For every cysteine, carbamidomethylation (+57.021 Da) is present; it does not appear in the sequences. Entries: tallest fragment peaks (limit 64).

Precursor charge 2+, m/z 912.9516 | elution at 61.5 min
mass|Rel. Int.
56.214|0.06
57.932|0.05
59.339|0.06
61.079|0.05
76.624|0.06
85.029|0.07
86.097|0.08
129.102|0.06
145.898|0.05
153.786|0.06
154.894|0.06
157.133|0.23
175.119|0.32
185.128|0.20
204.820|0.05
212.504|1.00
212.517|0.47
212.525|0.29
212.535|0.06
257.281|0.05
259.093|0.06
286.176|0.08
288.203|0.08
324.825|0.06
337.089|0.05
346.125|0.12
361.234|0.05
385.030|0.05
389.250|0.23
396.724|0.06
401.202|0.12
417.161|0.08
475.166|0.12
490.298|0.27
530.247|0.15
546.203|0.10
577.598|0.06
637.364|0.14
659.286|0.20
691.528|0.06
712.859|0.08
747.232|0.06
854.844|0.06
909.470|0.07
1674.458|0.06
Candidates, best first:
  AITDEEKESNAFTTLR (almost certain)
Modifications: none
Chemical formula: C77H125N21O30
Precursor mass error: -0.8 ppm
Bonds covered: 11 of 15
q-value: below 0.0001
Source protein: Large subunit ribosomal protein L13e (CNAG_06095, J9W2G5)
Protein positions: 164-179
Precursor neutral mass: 1823.889 Da
Order not shown by the fragments: A1-I2, K7-E8, S9-A11
Annotated peaks:
mz,ion
86.097,immonium L/I
157.133,a2
175.119,y1
185.128,b2
286.176,b3
288.203,y2
346.125,TDE internal
389.250,y3
401.202,b4
475.166,TDEE internal
490.298,y4
530.247,b5
637.364,y5
659.286,b6
712.859,y12++
909.470,y8

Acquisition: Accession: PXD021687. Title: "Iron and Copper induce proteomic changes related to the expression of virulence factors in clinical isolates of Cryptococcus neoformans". Organism of origin: Cryptococcus neoformans VNI. The digest was prepared with trypsin. Source instrument: Q Exactive HF.